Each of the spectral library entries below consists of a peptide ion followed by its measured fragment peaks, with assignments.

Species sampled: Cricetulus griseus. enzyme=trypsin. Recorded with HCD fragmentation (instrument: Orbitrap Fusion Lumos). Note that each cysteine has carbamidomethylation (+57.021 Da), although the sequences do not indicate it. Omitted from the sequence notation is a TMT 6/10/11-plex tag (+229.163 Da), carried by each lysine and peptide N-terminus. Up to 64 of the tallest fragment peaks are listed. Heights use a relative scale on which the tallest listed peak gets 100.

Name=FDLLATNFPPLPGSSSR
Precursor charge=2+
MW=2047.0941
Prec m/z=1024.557
#	m/e	Height [%]	Ion
1	120.081	12	immonium F
2	136.076	7
3	159.092	5
4	173.150	8
5	175.119	14	y1
6	178.259	47
7	178.265	14
8	186.153	7
9	188.160	6
10	230.170	97	tag ion
11	248.181	18
12	294.952	5
13	301.244	7
14	308.198	7	internal PPL
15	329.239	10
16	349.245	12	a1
17	376.277	13
18	377.239	8	b1
19	420.280	4
20	492.266	100	b2
21	523.345	7
22	530.257	10
23	543.334	9
24	573.263	18	y6-NH3
25	577.354	7	a3
26	590.289	27	y6
27	605.349	46	b3
28	643.398	6
29	671.392	6
30	690.437	8	a4
31	718.433	31	b4
32	723.425	5
33	770.460	4
34	789.470	22	b5
35	800.427	6	y8
36	837.447	8
37	846.493	5
38	872.511	5	b6-H2O
39	880.453	17	y9-NH3
40	890.518	8	b6
41	897.478	44	y9
42	976.565	5	a7
43	986.552	5	b7-H2O
44	987.547	6	b7-H2O iso1
45	1004.560	16	b7
46	1044.546	9	y10
47	1123.633	7	a8
48	1151.632	9	b8
49	1152.632	12	b8 iso1
50	1158.583	5	y11
51	1159.590	11
52	1259.638	9	y12
53	1260.640	14	y12 iso1
54	1330.673	12	y13
55	1331.677	20
56	1443.758	5	y14
57	1444.759	15
58	1556.839	7	y15
59	1557.843	26
60	1672.868	11
61	1819.937	6
62	1890.977	6
63	1892.975	9
64	1894.981	14
Confidence: 99%

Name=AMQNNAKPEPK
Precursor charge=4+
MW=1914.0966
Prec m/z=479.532
#	m/e	Height [%]	Ion
1	155.126	3
2	173.150	4
3	175.119	7
4	175.156	3
5	178.257	8
6	178.263	26
7	199.108	6
8	227.103	4
9	229.167	4
10	230.170	100	tag ion
11	237.168	5	y2^2
12	248.181	31
13	273.212	6	a1
14	301.208	18	b1
15	313.244	7
16	330.271	6
17	344.250	3
18	345.198	7
19	376.276	29	y1
20	386.260	7
21	404.253	4	a2
22	408.775	5
23	409.276	5
24	414.789	15
25	429.302	5
26	432.248	26	b2
27	449.274	9
28	459.240	7
29	463.309	3
30	465.807	4
31	473.328	41	y2
32	528.845	6	y5^2
33	529.841	4
34	530.819	4
35	540.328	4
36	544.283	3
37	547.332	3
38	547.833	4
39	560.286	7
40	560.309	7	b3
41	560.584	3
42	560.834	4
43	561.336	6
44	564.363	4	y6^2
45	578.367	15
46	587.372	8
47	588.015	3
48	594.850	3
49	604.375	5
50	608.848	3	b7^2
51	620.365	3
52	632.888	4
53	639.395	3
54	639.893	17
55	640.393	29	internal NAKP
56	659.355	4
57	674.349	5	b4
58	695.401	4
59	699.424	12	y4
60	771.369	4	b5-NH3
61	1120.648	5
62	1122.654	8
63	1126.668	6
64	1128.668	6
Confidence: 99%

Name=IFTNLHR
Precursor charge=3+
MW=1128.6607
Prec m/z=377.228
#	m/e	Height [%]	Ion
1	120.081	37	immonium F
2	155.093	2
3	156.077	3
4	156.593	4	y2^2
5	157.108	2	y1-H2O
6	158.092	5	y1-NH3
7	173.150	4
8	175.119	31	y1
9	175.156	3
10	176.160	3
11	178.260	10
12	180.088	2
13	186.153	3
14	188.160	4
15	229.167	2
16	229.186	2
17	230.127	1
18	230.170	100	tag ion
19	233.140	3
20	234.124	1
21	234.135	1
22	235.119	1
23	247.197	2
24	248.181	6
25	251.150	4	internal LH
26	252.146	4
27	253.130	2
28	261.135	2
29	261.146	2
30	262.130	3
31	277.141	4
32	278.125	3
33	285.213	2
34	294.167	3	y2-H2O
35	295.151	7	y2-NH3
36	303.145	2
37	312.178	21	y2
38	315.260	34	a1
39	320.172	3
40	322.162	2
41	332.258	10
42	342.252	1
43	342.271	3
44	343.255	60	b1
45	347.183	1
46	349.244	9
47	360.253	8
48	421.219	2
49	425.262	8	y3
50	435.246	4
51	446.333	2
52	462.327	8	a2
53	490.323	24	b2
54	522.278	5	y4-NH3
55	539.305	5	y4
56	547.344	3
57	563.375	3	a3
58	573.360	7	b3-H2O
59	591.370	6	b3
60	623.325	2	y5-NH3
61	640.352	1	y5
62	677.418	2	a4
63	705.412	2	b4
64	706.397	1
Confidence: 99%

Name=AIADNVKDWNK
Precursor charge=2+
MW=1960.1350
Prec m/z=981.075
#	m/e	Height [%]	Ion
1	138.055	13
2	147.229	4
3	147.239	4
4	147.248	9
5	147.258	14
6	147.269	24
7	147.277	17
8	147.287	12
9	147.297	6
10	147.298	5
11	147.306	4
12	147.316	4
13	155.126	4
14	171.076	5
15	173.150	6
16	175.119	6
17	175.156	4
18	178.256	4
19	178.262	40
20	186.153	5
21	188.160	7
22	204.087	3
23	230.170	100	tag ion
24	248.181	24
25	273.213	11	a1
26	301.207	24	b1
27	313.244	4
28	344.214	4
29	376.277	28	y1
30	377.240	5
31	386.298	8	a2
32	414.292	15	b2
33	432.229	7
34	473.292	5	y2-NH3
35	485.330	8	b3
36	490.320	10	y2
37	600.356	22	b4
38	605.348	5
39	623.359	3
40	643.379	7	b8^2
41	676.399	29	y3
42	681.402	7	y7^2
43	686.403	7	a5
44	714.400	16	b5
45	785.474	4	a6
46	791.427	9	y4
47	813.468	7	b6
48	972.562	5	precursor-NH3^2
49	1131.634	3
50	1148.685	6	y5
51	1170.726	8	b7
52	1207.676	4
53	1285.754	18	b8
54	1344.768	3	y7-NH3
55	1361.799	10	y7
56	1476.823	4	y8
57	1529.823	4
58	1547.860	7	y9
59	1585.873	4	b10
60	1660.938	4	y10
61	1786.991	5
62	1789.015	5
63	1803.016	10
64	1807.023	17
Confidence: 99%

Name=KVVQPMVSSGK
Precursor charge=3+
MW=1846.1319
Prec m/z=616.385
#	m/e	Height [%]	Ion
1	153.102	4
2	173.149	4
3	175.119	6
4	178.256	5
5	178.263	25
6	201.105	9	internal PM-CO
7	229.100	12	internal PM
8	230.170	41	tag ion
9	248.181	20
10	255.145	5
11	272.172	3
12	280.220	13
13	294.218	17	b1^2
14	329.755	27
15	343.752	32	b2^2
16	352.198	5
17	369.225	6
18	376.276	13	y1
19	379.289	23
20	393.286	47	b3^2
21	393.803	4
22	401.799	8
23	402.255	6
24	433.297	18	y2
25	435.320	3
26	443.318	29
27	457.315	100	b4^2
28	473.328	4
29	482.309	19
30	487.307	4
31	501.324	8
32	505.842	14	b5^2
33	520.329	26	y3
34	539.839	4
35	544.367	5
36	557.365	13
37	558.345	10
38	570.344	4
39	571.362	25	b6^2
40	583.840	15
41	587.428	18	b1
42	597.336	14
43	607.361	62	y4
44	610.709	5	precursor-NH3^3
45	620.896	6	b7^2
46	629.382	11
47	636.323	5
48	658.502	5	a2
49	685.372	12
50	686.497	13	b2
51	700.420	6
52	706.430	33	y5
53	757.569	5	a3
54	785.565	16	b3
55	802.592	4
56	837.471	13	y6
57	837.999	3
58	845.009	5
59	845.511	7
60	885.629	6	a4
61	913.624	22	b4
62	934.523	39	y7
63	1045.556	6	y8-NH3
64	1062.582	4	y8
Confidence: 99%